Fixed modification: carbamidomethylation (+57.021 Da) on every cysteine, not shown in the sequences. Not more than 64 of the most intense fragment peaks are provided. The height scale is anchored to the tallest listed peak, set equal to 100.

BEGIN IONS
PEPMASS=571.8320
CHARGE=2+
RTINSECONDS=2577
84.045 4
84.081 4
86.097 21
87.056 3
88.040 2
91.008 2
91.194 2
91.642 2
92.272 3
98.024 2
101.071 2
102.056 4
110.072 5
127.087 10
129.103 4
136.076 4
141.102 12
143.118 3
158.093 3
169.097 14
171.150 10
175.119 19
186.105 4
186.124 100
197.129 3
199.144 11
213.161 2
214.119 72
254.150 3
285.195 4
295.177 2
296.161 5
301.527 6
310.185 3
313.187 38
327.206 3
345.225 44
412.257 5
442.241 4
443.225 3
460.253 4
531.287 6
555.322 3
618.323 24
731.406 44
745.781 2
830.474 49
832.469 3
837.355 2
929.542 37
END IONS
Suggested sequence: NVVVLSADGLR, high, 99%
Modifications: none
Formula: C49H87N15O16
Precursor error: +3.4 ppm
Bonds covered: 8 of 10
From protein: Roadblock/LC7 domain-containing protein (OGH68_12045, A0ABY6I7D1)
Location: 27-37
Protein's organism: Streptomyces peucetius
Peak annotations:
86.097  L/I immonium
87.056  a1+
88.040  D immonium
158.093  y1-NH3+
171.150  internal VV-CO
175.119  y1+
186.124  a2+
199.144  internal VV
213.161  internal VL
214.119  b2+
285.195  a3+
295.177  b3-H2O+
296.161  b3-NH3+
313.187  b3+
345.225  y3+
412.257  b4+
442.241  y4-H2O+
443.225  y4-NH3+
460.253  y4+
531.287  y5+
618.323  y6+
731.406  y7+
830.474  y8+
929.542  y9+

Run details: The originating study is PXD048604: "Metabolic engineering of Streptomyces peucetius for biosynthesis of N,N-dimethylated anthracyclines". Organism(s): Streptomyces peucetius subsp. caesius. Proteolysis was carried out with trypsin. Measured on Q Exactive HF (HCD).